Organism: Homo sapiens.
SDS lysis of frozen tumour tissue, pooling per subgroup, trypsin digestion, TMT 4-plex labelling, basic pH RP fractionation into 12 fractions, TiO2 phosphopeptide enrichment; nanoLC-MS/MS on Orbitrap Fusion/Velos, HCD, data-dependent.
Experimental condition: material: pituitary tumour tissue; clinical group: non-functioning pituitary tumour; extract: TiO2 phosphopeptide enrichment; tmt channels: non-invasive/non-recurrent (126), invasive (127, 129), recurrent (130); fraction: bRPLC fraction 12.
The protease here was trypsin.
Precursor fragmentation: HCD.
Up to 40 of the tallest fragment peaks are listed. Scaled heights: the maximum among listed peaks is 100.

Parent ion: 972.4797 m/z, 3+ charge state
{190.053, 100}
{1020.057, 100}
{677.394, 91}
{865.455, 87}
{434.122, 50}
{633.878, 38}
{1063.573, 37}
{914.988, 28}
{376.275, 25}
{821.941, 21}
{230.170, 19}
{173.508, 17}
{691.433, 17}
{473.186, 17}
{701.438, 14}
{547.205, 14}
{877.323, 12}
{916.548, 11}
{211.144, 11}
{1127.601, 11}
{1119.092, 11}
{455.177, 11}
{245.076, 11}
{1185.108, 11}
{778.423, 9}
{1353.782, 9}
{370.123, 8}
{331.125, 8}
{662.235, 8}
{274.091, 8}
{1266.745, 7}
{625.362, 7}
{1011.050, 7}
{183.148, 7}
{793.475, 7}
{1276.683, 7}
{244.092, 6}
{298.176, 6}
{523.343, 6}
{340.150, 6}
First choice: (ac)-M(ox)EDLDQSPLVSSSDSPPRPQPAFK(tmt) (confidence 99%)
Formula: C123[13C]4H200N31[15N]O44S; Cleavages seen: 16 of 23; Species: Homo sapiens; Precursor neutral mass: 2914.417 Da
Peak assignments:
183.148  int(PL-CO)
190.053  b1
211.144  int(PL)
230.170  tag ion
244.092  int(DQ)
245.076  int(ED)
298.176  int(SPL)
331.125  int(DQS)
370.123  b3-CH4SO
376.275  y1
434.122  b3
473.186  int(EDLD)
523.343  y2
547.205  b4
625.362  y9-NH3 2+
633.878  y9 2+
662.235  b5
677.394  y10 2+
691.433  y4
778.423  y12 2+
821.941  y13 2+
865.455  y14 2+
877.323  b7
914.988  y15 2+
916.548  y6
1011.050  y17-H2O 2+
1020.057  y17 2+
1063.573  y18 2+
1119.092  y19-NH3 2+
1127.601  y19 2+
1185.108  y20 2+
1266.745  y9
1353.782  y10